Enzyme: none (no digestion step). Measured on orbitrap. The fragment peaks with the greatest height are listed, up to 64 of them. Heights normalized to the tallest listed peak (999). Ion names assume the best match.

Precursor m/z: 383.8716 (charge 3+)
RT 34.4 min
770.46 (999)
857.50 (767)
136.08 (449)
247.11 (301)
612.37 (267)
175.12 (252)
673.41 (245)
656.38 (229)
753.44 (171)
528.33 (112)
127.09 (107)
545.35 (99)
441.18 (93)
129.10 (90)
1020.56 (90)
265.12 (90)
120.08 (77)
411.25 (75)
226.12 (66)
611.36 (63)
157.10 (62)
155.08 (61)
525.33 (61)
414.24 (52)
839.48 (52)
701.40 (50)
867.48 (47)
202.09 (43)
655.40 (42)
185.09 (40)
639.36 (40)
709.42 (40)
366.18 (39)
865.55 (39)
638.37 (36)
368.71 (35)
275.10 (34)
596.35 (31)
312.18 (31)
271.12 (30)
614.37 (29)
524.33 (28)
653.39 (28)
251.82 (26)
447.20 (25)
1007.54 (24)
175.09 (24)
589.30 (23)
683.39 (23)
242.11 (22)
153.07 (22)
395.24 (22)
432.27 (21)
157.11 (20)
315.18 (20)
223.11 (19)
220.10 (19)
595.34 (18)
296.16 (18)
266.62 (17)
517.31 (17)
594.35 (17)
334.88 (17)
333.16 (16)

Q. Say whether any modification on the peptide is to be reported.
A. Negative.

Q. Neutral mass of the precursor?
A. 1148.593 Da, found by subtracting 1.00728 from the m/z and multiplying the difference by 3.

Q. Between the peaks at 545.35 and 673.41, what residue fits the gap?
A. It works out to 128.06, which fits glutamine (Q) (residue mass 128.06).

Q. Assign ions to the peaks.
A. imm. Y at 136.08; internal SP-CO at 157.10; y1-H2O at 157.11; y1 at 175.12; internal SP at 185.09; internal PQ at 226.12; a2 at 265.12; b2-H2O at 275.10; y3 at 432.27; y4-NH3 at 528.33; y4 at 545.35; internal PQLTR at 596.35; y5-H2O at 655.40; y5-NH3 at 656.38; y5 at 673.41; y6-NH3 at 753.44; y6 at 770.46; y7-H2O at 839.48; y7 at 857.50; y8 at 1020.56

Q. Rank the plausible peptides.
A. EYSPQLTRR [99%]

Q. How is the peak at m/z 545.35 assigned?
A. Ion y4 is the peak at m/z 545.35: the last 4 residues (LTRR), charge 1+.

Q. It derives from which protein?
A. Mitotic spindle assembly checkpoint protein MAD1 (MAD1L1, Q9Y6D9), residues 426 to 434.